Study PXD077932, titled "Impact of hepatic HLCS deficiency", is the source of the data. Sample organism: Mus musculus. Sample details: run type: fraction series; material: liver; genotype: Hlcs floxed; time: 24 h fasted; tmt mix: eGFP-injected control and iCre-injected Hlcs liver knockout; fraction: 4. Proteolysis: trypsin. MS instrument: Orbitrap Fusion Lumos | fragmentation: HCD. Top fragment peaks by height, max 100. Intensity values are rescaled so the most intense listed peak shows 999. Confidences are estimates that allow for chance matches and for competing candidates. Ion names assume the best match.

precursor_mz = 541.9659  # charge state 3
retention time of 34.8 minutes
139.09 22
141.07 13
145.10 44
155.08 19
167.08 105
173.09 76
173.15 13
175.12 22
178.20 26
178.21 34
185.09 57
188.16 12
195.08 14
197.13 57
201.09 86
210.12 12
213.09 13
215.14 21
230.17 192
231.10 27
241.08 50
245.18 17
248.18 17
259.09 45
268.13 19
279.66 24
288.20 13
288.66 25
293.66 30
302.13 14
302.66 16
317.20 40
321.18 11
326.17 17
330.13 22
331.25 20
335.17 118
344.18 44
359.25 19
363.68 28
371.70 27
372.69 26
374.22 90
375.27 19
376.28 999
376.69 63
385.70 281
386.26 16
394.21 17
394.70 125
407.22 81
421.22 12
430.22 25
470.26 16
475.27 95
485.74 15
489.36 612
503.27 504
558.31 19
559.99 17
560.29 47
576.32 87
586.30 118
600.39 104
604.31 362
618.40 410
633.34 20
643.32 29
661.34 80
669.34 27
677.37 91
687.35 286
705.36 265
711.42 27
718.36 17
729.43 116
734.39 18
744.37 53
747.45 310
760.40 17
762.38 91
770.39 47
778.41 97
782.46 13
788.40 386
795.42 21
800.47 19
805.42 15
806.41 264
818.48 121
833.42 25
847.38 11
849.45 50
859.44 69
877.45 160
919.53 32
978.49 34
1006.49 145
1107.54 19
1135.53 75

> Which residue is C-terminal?
K, lysine.

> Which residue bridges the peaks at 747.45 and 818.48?
Measured gap 71.03 versus residue mass 71.04: a match to alanine (A).

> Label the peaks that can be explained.
internal TA-CO at 145.10 | internal TA-H2O at 155.08 | internal TA at 173.09 | internal AE at 201.09 | internal ET-H2O at 213.09 | whole tag at 230.17 | internal ET at 231.10 | internal EE-H2O at 241.08 | y2²⁺ at 245.18 | internal EE at 259.09 | internal TAE at 302.13 | b1 at 317.20 | internal AEE at 330.13 | y1-NH3 at 359.25 | b2 at 374.22 | y1 at 376.28 | a3 at 475.27 | y2 at 489.36 | b3 at 503.27 | a4 at 576.32 | b4-H2O at 586.30 | y3-H2O at 600.39 | b4 at 604.31 | y3 at 618.40 | a5 at 677.37 | b5-H2O at 687.35 | b5 at 705.36 | y4-H2O at 729.43 | y4 at 747.45 | a6 at 778.41 | b6-H2O at 788.40 | y5-H2O at 800.47 | b6 at 806.41 | y5 at 818.48 | a7 at 849.45 | b7-H2O at 859.44 | b7 at 877.45 | y6 at 919.53 | a8 at 978.49 | b8 at 1006.49 | a9 at 1107.54 | b9 at 1135.53

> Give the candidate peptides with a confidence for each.
(tmt)-SGETTTAEEIK(tmt)
Probability correct: 99%

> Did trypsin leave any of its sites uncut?
Count: 0.

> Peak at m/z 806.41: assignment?
The signal at m/z 806.41 is annotated b6: the first 6 residues (SGETTT), charge 1+.

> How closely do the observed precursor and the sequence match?
The m/z calculates to 541.9662, so the error is -0.6 ppm.